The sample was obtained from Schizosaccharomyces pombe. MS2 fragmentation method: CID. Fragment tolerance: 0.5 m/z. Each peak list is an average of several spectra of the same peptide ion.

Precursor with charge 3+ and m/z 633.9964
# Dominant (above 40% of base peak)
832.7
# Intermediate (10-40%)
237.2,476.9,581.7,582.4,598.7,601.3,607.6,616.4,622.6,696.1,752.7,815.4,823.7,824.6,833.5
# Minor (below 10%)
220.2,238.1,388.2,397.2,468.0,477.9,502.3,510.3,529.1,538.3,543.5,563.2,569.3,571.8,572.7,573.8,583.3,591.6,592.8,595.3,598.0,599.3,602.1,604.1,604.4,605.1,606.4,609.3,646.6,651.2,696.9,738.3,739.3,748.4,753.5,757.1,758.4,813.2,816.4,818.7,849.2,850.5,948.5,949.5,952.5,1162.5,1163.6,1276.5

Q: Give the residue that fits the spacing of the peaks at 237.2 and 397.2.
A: The gap comes to 160.0. The residue that fits is cysteine (C) with carbamidomethylation, residue mass 160.0.

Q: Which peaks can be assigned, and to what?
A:
237.2 b(2)
388.2 y(4)
397.2 b(3)
476.9 y(10) 2+
510.3 b(4)
543.5 b(9) 2+
571.8 b(10) 2+
581.7 y(12) 2+
601.3 y(17) 3+
609.3 b(5)
696.1 y(14) 2+
738.3 b(6)
739.3 b(6) 13C
752.7 y(15) 2+
757.1 b(14) 2+
758.4 y(8)
815.4 y(9)
816.4 y(9) 13C
832.7 y(16) 2+
948.5 b(8)
949.5 b(8) 13C
952.5 y(10)

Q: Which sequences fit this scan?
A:
  VHC[+57.0215]LVEPIHGSAPDIAGK: high, 99%

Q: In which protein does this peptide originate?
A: 3-isopropylmalate dehydrogenase (leu1, P18869), residues 281 to 298.

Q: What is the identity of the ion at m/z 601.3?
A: m/z 601.3 is identified as y(17) 3+, representing the last 17 residues (HCLVEPIHGSAPDIAGK), charge 3+.

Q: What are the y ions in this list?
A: y4, y8, y9, y10, y12, y14, y15, y16 and y17.